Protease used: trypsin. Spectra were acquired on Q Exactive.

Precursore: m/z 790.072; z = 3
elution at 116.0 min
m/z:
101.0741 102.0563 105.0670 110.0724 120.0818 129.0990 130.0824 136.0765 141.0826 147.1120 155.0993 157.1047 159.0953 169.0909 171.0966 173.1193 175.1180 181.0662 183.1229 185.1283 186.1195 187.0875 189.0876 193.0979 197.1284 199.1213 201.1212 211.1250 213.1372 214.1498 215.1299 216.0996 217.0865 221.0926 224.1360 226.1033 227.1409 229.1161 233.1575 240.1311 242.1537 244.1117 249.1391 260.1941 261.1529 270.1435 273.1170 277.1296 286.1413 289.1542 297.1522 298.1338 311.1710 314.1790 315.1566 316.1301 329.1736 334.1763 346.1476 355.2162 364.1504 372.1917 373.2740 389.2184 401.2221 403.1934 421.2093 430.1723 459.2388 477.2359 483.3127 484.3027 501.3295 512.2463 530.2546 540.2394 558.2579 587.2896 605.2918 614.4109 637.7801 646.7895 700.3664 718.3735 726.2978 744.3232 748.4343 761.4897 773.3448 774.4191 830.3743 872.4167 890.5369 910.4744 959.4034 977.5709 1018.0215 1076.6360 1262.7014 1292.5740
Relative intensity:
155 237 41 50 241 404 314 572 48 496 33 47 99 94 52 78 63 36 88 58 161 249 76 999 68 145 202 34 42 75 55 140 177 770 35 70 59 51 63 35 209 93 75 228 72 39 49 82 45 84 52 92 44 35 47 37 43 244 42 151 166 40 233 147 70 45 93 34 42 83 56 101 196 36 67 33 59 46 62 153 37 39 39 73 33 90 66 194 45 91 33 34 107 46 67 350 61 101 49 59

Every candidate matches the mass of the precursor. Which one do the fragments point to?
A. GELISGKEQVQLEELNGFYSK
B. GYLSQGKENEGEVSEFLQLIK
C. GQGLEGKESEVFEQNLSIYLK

Candidate B.

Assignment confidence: 99%
Fragment assignments:
ion	m/z
a2+	193.0979
b2+	221.0926
immonium Y	136.0765
y1+	147.1120
y8+	977.5709
b3+	334.1763
immonium F	120.0818
immonium E	102.0563
y3+	373.2740
y2+	260.1941
internal LS	201.1212
y4+	501.3295
y6+	761.4897
internal SEF	364.1504
internal FLQ	389.2184
internal SQ	216.0996
y7+	890.5369
y9+	1076.6360
b4+	421.2093
internal SEFL	477.2359
y18++	1018.0215
b12+	1292.5740
internal EV	229.1161
internal SQG	273.1170
y11+	1262.7014
y16++	910.4744
internal GEV	286.1413
b4-H2O+	403.1934
b12++	646.7895
b12-H2O++	637.7801